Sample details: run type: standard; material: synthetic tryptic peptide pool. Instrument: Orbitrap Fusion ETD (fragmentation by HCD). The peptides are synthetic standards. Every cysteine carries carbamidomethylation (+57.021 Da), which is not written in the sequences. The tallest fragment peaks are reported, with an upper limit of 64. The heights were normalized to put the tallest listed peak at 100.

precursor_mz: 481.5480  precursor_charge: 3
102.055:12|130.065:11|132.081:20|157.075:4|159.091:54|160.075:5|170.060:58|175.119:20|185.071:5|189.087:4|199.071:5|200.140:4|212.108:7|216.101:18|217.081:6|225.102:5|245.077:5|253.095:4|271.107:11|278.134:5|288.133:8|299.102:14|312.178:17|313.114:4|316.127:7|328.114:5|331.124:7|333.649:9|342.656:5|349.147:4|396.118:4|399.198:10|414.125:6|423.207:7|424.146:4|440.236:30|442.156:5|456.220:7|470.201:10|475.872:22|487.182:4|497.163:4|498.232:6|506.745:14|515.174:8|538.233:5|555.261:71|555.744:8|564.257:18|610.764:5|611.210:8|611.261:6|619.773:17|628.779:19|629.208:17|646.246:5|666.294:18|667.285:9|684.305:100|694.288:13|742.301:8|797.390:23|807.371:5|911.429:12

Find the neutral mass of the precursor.
1441.622 Da, the result of (m/z minus 1.00728) times 3.

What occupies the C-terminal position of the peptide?
R (arginine).

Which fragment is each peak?
175.119 -> y1 +R | 312.178 -> y2 +H | 440.236 -> y3 +Q | 555.261 -> y4 +D | 278.134 -> y4++ | 684.305 -> y5 +E | 342.656 -> y5++ | 797.390 -> y6 +I | 399.198 -> y6++ | 911.429 -> y7 +N | 456.220 -> y7++ | 506.745 -> y8++ +T | 564.257 -> y9++ +D | 628.779 -> y10++ +E | 316.127 -> b2 +WE | 646.246 -> b5 +DTN | 423.207 -> y3-NH3 | 212.108 -> y3-NH3++ | 538.233 -> y4-NH3 | 666.294 -> y5-H2O | 667.285 -> y5-NH3 | 333.649 -> y5-H2O++ | 498.232 -> y8-NH3++ | 555.744 -> y9-NH3++ | 619.773 -> y10-H2O++ | 742.301 -> b6-NH3 | 288.133 -> a2 | 475.872 -> p-NH3+++ | 189.087 -> internal-DT-CO | 199.071 -> internal-DT-H2O | 216.101 -> internal-TN | 217.081 -> internal-DT | 245.077 -> internal-ED | 313.114 -> internal-DTN-H2O | 331.124 -> internal-DTN | 102.055 -> imm E | 159.091 -> imm W

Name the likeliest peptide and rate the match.
1. WEDTNIEDQHR (99%)

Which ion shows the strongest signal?
The peak at m/z 684.305 is assigned to y5, which represents the last 5 residues (EDQHR), charge 1+.